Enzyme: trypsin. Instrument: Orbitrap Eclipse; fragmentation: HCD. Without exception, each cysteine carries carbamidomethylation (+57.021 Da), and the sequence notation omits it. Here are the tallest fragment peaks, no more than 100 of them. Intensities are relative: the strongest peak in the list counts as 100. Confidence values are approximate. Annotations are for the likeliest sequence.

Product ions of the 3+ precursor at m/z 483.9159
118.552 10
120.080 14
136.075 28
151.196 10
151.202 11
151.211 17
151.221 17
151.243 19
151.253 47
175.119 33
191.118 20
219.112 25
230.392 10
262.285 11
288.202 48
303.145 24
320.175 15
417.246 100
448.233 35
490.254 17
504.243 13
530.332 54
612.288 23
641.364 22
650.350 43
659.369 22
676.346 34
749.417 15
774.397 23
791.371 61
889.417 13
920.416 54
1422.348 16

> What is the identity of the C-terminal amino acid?
R, arginine.

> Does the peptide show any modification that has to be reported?
No, none to report.

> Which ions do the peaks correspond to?
immonium Y	136.075
y1	175.119
y2	288.202
b2-NH3	303.145
b2	320.175
y3	417.246
b3	448.233
y4	530.332
y5-H2O	641.364
y5	659.369
b5	676.346
y6	774.397
b6	791.371
y7	889.417
b7	920.416

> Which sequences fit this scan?
YRQLDDEIELR
Conf.: 99%

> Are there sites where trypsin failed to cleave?
1 left uncut: after R2.